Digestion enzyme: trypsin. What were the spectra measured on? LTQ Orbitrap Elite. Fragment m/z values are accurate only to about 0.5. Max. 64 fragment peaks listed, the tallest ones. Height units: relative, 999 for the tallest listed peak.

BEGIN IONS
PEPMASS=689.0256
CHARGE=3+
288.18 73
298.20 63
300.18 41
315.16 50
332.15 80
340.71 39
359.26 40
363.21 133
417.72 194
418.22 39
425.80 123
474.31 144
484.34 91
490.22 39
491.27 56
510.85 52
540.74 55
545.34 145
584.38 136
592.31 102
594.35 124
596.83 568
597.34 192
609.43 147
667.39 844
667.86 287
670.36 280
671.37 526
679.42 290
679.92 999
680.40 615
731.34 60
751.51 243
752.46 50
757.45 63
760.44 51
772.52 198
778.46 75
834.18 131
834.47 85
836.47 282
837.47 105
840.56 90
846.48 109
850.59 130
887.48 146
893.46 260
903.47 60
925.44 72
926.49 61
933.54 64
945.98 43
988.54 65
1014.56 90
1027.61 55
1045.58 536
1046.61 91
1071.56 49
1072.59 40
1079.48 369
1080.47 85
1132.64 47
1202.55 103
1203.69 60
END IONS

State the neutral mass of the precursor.
2064.055 Da, where the mass equals 3 times (m/z − 1.00728).

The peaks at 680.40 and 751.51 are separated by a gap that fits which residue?
It works out to 71.11, which fits alanine (A) (residue mass 71.04).

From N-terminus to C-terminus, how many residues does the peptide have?
21 amino acid residues.

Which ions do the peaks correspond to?
mz,ion
359.26,y3 +IAR
609.43,y5 +HI
680.40,y6 +A
340.71,y6(2+)
751.51,y7 +A
850.59,y8 +V
510.85,y10(2+) +GL
596.83,y12(2+) +GD
840.56,y16(2+)
584.38,y17(3+) +A
933.54,y18(2+) +D
315.16,b4
1045.58,b11
945.98,b20(2+)
592.31,y5-17
988.54,y20-18(2+)
752.46,y7 13C
1046.61,b11 13C

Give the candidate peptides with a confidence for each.
AGADACERVGDGLVAAHIIAR (confidence 99%)

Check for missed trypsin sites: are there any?
Cleavage was missed after R8, for a total of 1.

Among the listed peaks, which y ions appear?
y3, y5, y6, y7, y8, y10, y12, y16, y17 and y18.

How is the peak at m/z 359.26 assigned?
The m/z 359.26 peak is y3, meaning the last 3 residues (IAR), charge 1+.

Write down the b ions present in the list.
b4, b11 and b20.